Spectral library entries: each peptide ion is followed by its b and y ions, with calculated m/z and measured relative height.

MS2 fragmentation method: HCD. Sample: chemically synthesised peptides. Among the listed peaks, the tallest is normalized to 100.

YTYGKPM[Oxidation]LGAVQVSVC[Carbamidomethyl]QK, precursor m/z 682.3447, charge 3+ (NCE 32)
147.11	12	y1+
265.12	62	b2+
275.17	13	y2+
435.20	62	y3+
485.20	3	b4+
514.25	7	b9++
534.27	31	y4+
549.77	9	b10++
613.30	8	b5+
621.30	100	y5+
716.87	22	y13++
720.37	75	y6+
780.92	4	y14++
809.43	18	y15++
848.43	52	y7+
857.39	8	b7+
890.96	50	y16++
941.48	18	y17++
947.50	24	y8+
1018.53	12	y9+
1075.56	22	y10+
1098.53	22	b10+
1188.64	8	y11+
1197.60	11	b11+
1325.66	3	b12+
1432.73	13	y13+

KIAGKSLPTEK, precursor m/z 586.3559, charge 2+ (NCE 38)
147.11	20	y1+
242.19	7	b2+
276.16	15	y2+
313.22	3	b3+
370.24	3	b4+
377.20	9	y3+
401.74	3	y7++
465.77	11	y9++
474.26	100	y4+
498.34	5	b5+
522.31	4	y10++
585.37	3	b6+
587.34	15	y5+
674.37	21	y6+
698.46	9	b7+
802.47	7	y7+
859.49	23	y8+
930.53	67	y9+
1025.60	4	b10+
1043.61	19	y10+

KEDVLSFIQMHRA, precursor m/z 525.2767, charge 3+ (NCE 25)
321.66	22	y5++
378.20	22	y6++
383.21	33	y3+
495.25	11	y8++
514.26	67	y4+
642.31	100	y5+
658.84	33	y11++
672.36	22	b6+
723.36	56	y12++
755.40	11	y6+
819.42	56	b7+
932.51	11	b8+

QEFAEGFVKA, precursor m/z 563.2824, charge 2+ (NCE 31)
218.15	100	y2+
258.11	38	b2+
317.22	24	y3+
361.20	1	y7++
405.18	22	b3+
434.73	3	y8++
464.29	8	y4+
518.76	10	b9++
521.31	54	y5+
605.26	2	b5+
650.35	54	y6+
662.28	3	b6+
721.39	60	y7+
809.35	3	b7+
868.46	59	y8+
908.41	2	b8+
997.50	10	y9+

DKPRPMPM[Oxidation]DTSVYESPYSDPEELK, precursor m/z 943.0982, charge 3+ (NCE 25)
147.11	7	y1+
244.13	5	b2+
260.20	8	y2+
389.24	4	y3+
497.28	3	b4+
539.26	52	y9++
542.75	8	b9++
582.77	27	y10++
593.27	19	b10++
615.33	65	y5+
636.79	26	b11++
686.32	58	b12++
725.38	12	b6+
728.83	13	y12++
730.36	11	y6+
767.86	54	b13++
817.39	18	y7+
832.38	86	b14++
875.89	93	b15++
924.42	9	b16++
969.46	3	b8+
980.46	14	y8+
1005.95	7	b17++
1049.47	5	b18++
1051.96	5	y18++
1077.51	100	y9+
1084.49	5	b9+
1106.98	24	b19++
1164.54	53	y10+
1272.57	3	b11+
1292.58	6	y22++
1293.58	26	y11+
1371.64	11	b12+
1456.65	11	y12+

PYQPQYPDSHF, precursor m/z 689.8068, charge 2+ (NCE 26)
166.09	2	y1+
261.12	26	b2+
303.15	4	y2+
389.18	60	b3+
390.18	15	y3+
486.23	2	b4+
495.72	5	y8++
559.75	5	y9++
602.26	32	y5+
607.27	6	b10++
614.29	3	b5+
765.32	11	y6+
777.36	7	b6+
893.38	2	y7+
989.44	4	b8+
990.43	100	y8+
1076.47	2	b9+
1118.49	5	y9+
1281.55	4	y10+

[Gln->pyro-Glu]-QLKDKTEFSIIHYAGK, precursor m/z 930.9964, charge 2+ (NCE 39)
147.11	25	y1+
204.13	66	y2+
225.12	5	b2+
275.17	66	y3+
353.22	12	b3+
438.23	89	y4+
468.25	100	b4+
575.29	67	y5+
596.34	27	b5+
688.38	21	y6+
697.39	11	b6+
712.38	11	b12++
801.46	8	y7+
826.43	12	b7+
888.49	9	y8+
973.50	15	b8+
1035.56	8	y9+
1060.53	14	b9+
1164.60	4	y10+
1173.61	22	b10+
1265.65	10	y11+
1286.70	25	b11+
1423.76	6	b12+

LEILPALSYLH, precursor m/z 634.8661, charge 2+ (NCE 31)
156.08	15	y1+
243.13	58	b2+
269.16	9	y2+
356.22	93	b3+
400.72	26	y7++
432.22	8	y3+
457.26	4	y8++
469.30	6	b4+
519.26	11	y4+
632.34	8	y5+
703.38	6	y6+
800.43	100	y7+
913.51	14	y8+
1026.60	4	y9+
1155.64	2	y10+

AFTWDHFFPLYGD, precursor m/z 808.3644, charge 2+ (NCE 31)
134.04	19	y1+
191.07	34	y2+
219.11	14	b2+
320.16	6	b3+
354.13	60	y3+
453.20	2	b7++
467.21	3	y4+
526.73	4	b8++
564.27	45	y5+
575.26	13	b9++
621.27	3	b5+
631.80	2	b10++
711.33	4	y6+
758.33	29	b6+
905.39	68	b7+
1052.46	100	b8+
1110.49	1	y9+
1149.52	10	b9+
1262.60	62	b10+
1296.57	2	y10+
1397.62	5	y11+
1425.66	4	b11+

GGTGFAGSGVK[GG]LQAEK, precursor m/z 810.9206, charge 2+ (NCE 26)
147.11	8	y1+
216.10	3	b3+
273.12	7	b4+
276.16	9	y2+
347.19	23	y3+
420.19	16	b5+
475.25	21	y4+
491.22	16	b6+
537.30	2	y9++
548.25	4	b7+
565.81	3	y10++
588.34	23	y5+
601.33	15	y11++
635.28	5	b8+
674.86	21	y12++
692.30	1	b9+
703.38	23	y13++
737.87	3	b15++
753.90	34	y14++
782.41	8	y15++
791.37	6	b10+
830.47	33	y6+
929.54	9	y7+
986.56	40	y8+
1033.51	12	b11+
1073.59	28	y9+
1130.62	100	y10+
1146.59	11	b12+
1201.65	73	y11+
1274.65	10	b13+
1345.69	6	b14+
1348.72	7	y12+
1405.74	3	y13+
1474.73	5	b15+

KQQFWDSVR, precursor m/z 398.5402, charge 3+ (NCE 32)
175.12	35	y1+
181.11	1	y3++
193.11	1	b3++
257.16	16	b2+
274.19	13	y2+
361.22	65	y3+
385.22	15	b3+
476.25	100	y4+
532.29	15	b4+
662.33	15	y5+

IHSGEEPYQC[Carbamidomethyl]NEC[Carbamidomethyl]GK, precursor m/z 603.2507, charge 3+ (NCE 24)
147.11	3	y1+
204.13	10	y2+
251.15	10	b2+
327.15	4	b6++
338.18	2	b3+
364.16	12	y3+
375.67	65	b7++
384.14	11	y6++
448.17	22	y7++
457.21	11	b8++
493.21	8	y4+
521.24	13	b9++
524.25	10	b5+
578.23	42	y9++
601.25	6	b10++
607.25	24	y5+
653.29	100	b6+
722.79	3	b12++
750.34	19	b7+
767.28	82	y6+
779.30	1	y13++
802.81	3	b13++
831.32	2	b14++
895.34	57	y7+
913.41	31	b8+
1041.46	9	b9+
1058.40	9	y8+
1155.46	3	y9+

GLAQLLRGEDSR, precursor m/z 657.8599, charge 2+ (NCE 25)
175.12	2	y1+
262.15	100	y2+
377.18	3	y3+
563.24	2	y5+
752.48	2	b7+
938.54	3	b9+
1053.57	69	b10+
1140.60	1	b11+